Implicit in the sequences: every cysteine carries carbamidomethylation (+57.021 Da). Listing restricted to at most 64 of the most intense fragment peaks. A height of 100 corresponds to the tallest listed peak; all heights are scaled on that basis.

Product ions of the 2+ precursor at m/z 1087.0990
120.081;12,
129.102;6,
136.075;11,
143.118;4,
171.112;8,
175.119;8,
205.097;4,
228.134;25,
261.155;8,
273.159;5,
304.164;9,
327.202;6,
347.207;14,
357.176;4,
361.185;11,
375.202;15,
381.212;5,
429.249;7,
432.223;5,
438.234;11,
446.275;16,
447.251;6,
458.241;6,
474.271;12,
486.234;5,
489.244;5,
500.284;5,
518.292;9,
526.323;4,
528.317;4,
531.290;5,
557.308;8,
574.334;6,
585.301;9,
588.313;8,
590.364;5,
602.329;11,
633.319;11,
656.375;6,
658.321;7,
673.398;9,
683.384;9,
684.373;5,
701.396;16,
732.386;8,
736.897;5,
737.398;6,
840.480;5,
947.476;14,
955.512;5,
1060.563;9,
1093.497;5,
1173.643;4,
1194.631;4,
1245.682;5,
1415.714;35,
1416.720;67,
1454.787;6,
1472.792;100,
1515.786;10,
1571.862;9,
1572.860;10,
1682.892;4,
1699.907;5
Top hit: GIGFVQVPTTLLSQVDASVGGK
Match confidence: 0.99
Mods: none
Molecular formula: C97H161N25O31
Precursor error: +2.0 ppm
Intensity explained: 63%
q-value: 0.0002
Fragment matches: 120.08 immonium F, 129.10 y1-H2O, 143.12 a2, 171.11 b2, 205.10 GF internal, 228.13 b3, 261.16 y3, 304.16 GFV internal, 327.20 VQV internal, 347.21 a4, 375.20 b4, 429.25 y5-H2O, 432.22 GFVQ internal, 446.28 a5, 447.25 y5, 474.27 b5, 500.28 y6-H2O, 518.29 y6, 526.32 PTTLL internal, 574.33 a6, 585.30 b6-NH3, 602.33 b6, 633.32 y7, 673.40 a7, 683.38 b7-H2O, 684.37 b7-NH3, 701.40 b7, 732.39 y8, 736.90 y15^2+, 737.40 y15^2+ isotope, 947.48 y10, 1060.56 y11, 1173.64 y12, 1454.79 y15-H2O, 1472.79 y15, 1571.86 y16, 1572.86 y16 isotope, 1682.89 y17-NH3, 1699.91 y17

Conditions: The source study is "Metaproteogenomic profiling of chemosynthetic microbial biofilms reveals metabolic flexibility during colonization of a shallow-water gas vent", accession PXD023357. Conditions of this sample: organism: microbial mat metagenome (Epsilon- and Gammaproteobacteria); material: filamentous microbial biofilm; setting: shallow-water marine gas vent, about 3 m depth; extract: total protein, Laemmli buffer and urea, in-gel trypsin digest; method: label-free nanoLC-MS/MS, C18, Q Exactive HF, data-dependent acquisition. Peptides were generated by digestion with trypsin.